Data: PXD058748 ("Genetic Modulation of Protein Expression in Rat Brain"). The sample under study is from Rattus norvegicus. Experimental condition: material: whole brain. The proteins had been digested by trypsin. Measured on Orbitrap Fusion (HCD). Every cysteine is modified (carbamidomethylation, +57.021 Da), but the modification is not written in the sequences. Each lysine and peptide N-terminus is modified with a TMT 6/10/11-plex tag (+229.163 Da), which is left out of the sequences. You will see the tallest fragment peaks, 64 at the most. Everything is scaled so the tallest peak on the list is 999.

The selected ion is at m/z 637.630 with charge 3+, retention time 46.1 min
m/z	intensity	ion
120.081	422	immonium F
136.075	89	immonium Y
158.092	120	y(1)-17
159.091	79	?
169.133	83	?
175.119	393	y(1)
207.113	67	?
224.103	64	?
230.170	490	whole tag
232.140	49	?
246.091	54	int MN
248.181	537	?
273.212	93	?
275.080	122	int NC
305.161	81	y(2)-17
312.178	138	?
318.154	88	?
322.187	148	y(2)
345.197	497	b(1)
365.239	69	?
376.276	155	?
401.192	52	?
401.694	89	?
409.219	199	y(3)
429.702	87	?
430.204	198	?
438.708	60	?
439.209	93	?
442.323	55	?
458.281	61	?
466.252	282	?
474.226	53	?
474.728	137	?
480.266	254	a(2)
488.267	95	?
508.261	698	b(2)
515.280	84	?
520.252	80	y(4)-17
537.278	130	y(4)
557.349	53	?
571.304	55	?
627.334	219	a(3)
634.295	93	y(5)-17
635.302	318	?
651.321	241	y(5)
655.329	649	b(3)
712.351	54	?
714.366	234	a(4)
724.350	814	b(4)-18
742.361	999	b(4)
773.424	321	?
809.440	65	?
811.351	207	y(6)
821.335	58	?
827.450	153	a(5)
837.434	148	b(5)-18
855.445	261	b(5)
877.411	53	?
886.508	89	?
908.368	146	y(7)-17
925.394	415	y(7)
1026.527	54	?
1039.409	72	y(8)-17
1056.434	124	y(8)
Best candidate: DYFSLMNCNQSFR
Estimated confidence: 99%
Molecular formula: C80[13C]4H124N21[15N]O25S2; Calculated monoisotopic mass: 1909.8654 Da; Backbone bonds with an ion: 12 of 12; Species: Rattus norvegicus